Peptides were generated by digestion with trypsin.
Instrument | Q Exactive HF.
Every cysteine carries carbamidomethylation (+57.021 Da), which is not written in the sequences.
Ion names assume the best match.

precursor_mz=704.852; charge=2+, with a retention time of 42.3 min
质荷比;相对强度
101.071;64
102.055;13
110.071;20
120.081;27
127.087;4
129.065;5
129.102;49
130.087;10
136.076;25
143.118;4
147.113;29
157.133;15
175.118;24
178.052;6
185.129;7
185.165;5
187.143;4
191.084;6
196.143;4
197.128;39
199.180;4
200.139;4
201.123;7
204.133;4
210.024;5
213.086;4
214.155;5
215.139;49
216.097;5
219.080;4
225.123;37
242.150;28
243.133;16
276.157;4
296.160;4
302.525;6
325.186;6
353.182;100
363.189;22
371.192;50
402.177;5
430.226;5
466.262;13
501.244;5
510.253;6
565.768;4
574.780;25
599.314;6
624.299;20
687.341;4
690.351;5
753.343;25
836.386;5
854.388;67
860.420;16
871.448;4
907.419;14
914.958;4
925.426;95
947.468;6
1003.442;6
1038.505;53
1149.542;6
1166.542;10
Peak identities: nothing assigned
Top candidate: not identified
Observed mass: 1407.689 Da